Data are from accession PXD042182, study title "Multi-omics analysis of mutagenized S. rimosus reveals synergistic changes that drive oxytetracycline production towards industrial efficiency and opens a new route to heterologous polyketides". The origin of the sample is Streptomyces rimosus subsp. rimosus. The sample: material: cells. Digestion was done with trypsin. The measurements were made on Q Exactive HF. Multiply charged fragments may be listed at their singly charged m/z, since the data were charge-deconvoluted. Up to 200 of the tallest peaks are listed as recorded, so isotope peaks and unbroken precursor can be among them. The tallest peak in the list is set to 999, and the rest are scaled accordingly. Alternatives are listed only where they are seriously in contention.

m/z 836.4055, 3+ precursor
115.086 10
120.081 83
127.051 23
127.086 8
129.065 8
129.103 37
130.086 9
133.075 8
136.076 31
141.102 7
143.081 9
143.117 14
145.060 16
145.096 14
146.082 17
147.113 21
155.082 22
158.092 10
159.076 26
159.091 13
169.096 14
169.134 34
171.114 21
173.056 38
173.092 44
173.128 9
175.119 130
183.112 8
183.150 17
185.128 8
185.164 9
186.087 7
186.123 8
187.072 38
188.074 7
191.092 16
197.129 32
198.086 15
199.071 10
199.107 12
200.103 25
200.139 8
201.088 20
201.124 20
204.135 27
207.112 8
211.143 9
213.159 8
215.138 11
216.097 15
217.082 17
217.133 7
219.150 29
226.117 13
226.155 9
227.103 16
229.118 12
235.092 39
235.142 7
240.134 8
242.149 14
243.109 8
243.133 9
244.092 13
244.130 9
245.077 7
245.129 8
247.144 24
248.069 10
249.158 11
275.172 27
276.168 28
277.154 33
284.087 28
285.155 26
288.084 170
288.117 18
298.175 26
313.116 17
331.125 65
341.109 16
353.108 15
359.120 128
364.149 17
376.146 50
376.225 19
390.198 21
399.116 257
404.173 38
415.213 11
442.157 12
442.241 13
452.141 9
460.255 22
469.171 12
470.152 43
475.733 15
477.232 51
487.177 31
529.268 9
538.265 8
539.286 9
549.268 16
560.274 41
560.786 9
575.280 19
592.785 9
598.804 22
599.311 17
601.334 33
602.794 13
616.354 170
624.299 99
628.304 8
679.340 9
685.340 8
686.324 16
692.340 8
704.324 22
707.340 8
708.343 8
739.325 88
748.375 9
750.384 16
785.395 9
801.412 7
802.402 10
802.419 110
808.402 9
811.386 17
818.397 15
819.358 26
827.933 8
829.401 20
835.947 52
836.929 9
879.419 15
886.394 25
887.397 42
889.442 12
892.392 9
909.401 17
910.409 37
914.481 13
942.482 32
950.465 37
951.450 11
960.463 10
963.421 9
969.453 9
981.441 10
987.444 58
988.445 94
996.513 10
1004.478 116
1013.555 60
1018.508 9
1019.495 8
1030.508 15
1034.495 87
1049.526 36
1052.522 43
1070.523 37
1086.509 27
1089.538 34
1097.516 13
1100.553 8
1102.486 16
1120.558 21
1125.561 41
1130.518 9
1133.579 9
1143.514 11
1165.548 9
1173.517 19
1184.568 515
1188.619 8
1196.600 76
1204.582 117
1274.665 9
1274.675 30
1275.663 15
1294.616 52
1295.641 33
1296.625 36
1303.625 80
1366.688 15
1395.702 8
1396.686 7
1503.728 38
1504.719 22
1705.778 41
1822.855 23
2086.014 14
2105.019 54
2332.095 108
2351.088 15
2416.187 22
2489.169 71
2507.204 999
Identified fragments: 175.12 y1, 616.35 y5, 802.42 y7, 1004.48 y9, 1303.63 y12, 1822.86 y17, 1052.52 y20++, 248.07 b2, 404.17 b3, 685.34 b6, 829.40 b8, 942.48 b9, 1204.58 b11, 602.79 b11++, 1503.73 b14, 1705.78 b16, 158.09 y1-NH3, 785.40 y7-NH3, 987.44 y9-NH3, 1102.49 y10-NH3, 1173.52 y11-NH3, 2086.01 y20-H2O, 811.39 b8-H2O, 2507.20 prec, 242.15 ALG internal, 244.09 ADG internal, 359.12 DADG internal, 442.24 DGRL internal, 120.08 Imm-F, 1504.72 b14 iso1
Candidates, best first:
* SC[+57.0215]RPALGSLFDIADSDADGRLDR: fairly high, 90%
Mods: carbamidomethylation on C2
Matched intensity: 35%
Bond coverage: 10 of 22
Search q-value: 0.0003
Species: Streptomyces rimosus
Measured neutral mass: 2506.195 Da
Order not shown by the fragments: S1-C2, P4-L6, G7-S8, F10-D11, I12-D14, S15-D16, A17-D18, G19-D22